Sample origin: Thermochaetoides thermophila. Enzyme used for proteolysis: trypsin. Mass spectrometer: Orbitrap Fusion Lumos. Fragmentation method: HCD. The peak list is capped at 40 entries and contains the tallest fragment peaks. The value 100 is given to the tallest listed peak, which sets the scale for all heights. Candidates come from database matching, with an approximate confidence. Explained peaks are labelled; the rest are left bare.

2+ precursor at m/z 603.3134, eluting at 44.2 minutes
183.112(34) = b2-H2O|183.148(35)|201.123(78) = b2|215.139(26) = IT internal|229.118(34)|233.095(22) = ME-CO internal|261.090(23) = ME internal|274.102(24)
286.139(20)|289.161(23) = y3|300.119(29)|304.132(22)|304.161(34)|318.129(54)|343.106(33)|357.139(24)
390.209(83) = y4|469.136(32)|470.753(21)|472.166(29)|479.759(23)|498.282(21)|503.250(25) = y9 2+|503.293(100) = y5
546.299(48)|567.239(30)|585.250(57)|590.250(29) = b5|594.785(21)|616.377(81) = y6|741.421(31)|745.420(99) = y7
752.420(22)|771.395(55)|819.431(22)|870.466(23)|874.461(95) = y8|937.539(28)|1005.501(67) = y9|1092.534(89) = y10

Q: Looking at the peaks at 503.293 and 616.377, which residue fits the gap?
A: Gap 113.084: leucine or isoleucine (L/I), residue mass 113.084.

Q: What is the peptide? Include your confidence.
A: LSMEELITGGR
Certainty: 0.99
Other possibilities: -